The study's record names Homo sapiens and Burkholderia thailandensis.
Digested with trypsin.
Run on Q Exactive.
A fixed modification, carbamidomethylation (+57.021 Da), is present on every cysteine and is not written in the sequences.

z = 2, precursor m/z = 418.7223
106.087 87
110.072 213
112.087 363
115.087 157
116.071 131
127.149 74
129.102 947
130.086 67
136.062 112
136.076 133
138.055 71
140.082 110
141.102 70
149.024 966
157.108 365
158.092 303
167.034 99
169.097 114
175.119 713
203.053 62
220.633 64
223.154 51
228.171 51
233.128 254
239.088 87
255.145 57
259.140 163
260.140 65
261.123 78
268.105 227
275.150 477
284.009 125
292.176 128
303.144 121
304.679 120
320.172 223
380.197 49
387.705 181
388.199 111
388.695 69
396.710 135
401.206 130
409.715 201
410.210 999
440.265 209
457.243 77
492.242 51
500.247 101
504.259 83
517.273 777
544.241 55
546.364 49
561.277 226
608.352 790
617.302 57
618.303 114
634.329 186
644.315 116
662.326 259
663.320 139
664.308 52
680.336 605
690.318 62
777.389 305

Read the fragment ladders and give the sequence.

For the precursor at m/z 418.7223 in charge state 2+, the neutral mass is 835.430 Da.

y series, reading in from the C-terminus, initial value water plus a proton (19.018):
y1 175.119: +156.101 = R
y 517.273: +342.154 = an unread stretch
y 680.336: +163.063 = Y
What is left from the last y ion to MH+: 156.10 = R

The b series goes from the N-terminus, and its starting value is a proton (1.007):
b2 320.172: +319.165 = maybe R + Y; order not shown
b4 504.259: +184.087 = maybe P + S; order not shown
b5 561.277: +57.018 = G
b6 662.326: +101.049 = T
Subtract the last b ion from the whole peptide (MH+, less water): 156.10 = R

The steps fix RY<gap 184.087>GTR, where a mass stands for residues that they leave open.

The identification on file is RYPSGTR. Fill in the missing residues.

- PS: calculated 184.085, observed 184.087
Peptide mass: 835.430 Da (calculated).

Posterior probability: 98%
Fragment assignments:
m/z 175.119: y1
m/z 517.273: y5
m/z 259.140: y5(2+)
m/z 680.336: y6
m/z 320.172: b2
m/z 504.259: b4
m/z 561.277: b5
m/z 662.326: b6
m/z 157.108: y1-H2O
m/z 158.092: y1-NH3
m/z 500.247: y5-NH3
m/z 303.144: b2-NH3
m/z 644.315: b6-H2O
m/z 292.176: a2
m/z 634.329: a6
m/z 409.715: precursor-H2O(2+)
m/z 410.210: precursor-NH3(2+)
m/z 112.087: immonium R-NH3
m/z 136.076: immonium Y